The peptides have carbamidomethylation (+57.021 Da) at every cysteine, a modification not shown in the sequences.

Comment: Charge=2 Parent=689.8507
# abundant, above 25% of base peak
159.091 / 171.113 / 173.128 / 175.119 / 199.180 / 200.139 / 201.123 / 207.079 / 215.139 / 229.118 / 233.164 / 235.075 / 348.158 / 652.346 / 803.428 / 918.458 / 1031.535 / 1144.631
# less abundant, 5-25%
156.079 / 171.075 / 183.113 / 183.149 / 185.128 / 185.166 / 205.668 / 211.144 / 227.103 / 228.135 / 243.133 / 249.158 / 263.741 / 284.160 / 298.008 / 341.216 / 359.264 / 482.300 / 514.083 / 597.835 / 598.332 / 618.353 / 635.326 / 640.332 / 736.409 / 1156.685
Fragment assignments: 359.264 = y3+, 803.428 = y6+, 918.458 = y7+, 1031.535 = y8+, 1144.631 = y9+, 235.075 = b2+, 348.158 = b3+, 171.075 = b2-CH4SO+, 284.160 = b3-CH4SO+, 207.079 = a2+, 173.128 = SL-CO internal, 183.113 = SL-H2O internal, 201.123 = SL internal, 229.118 = LD internal, 159.091 = imm(W)
Best hit: M[Oxidation]SLLDWEEVLK [0.98]
Mods: oxidation on M1
Formula: C62H99N13O20S
Error: +1.3 ppm
Explained intensity: 55%
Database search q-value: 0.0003
Protein match: 3-oxoacyl-[acyl-carrier-protein] reductase FabG (fabG, O67610)
Position in protein: 104-114
Protein's organism: Aquifex aeolicus
Observed mass: 1377.687 Da
Order taken from the database: M1-S2, W6-E8, V9-K11

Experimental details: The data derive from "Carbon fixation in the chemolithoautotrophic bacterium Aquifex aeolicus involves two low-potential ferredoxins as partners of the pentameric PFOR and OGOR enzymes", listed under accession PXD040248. Sample organism: Aquifex aeolicus. enzyme=trypsin. The spectra come from Q Exactive, and fragmentation was by HCD.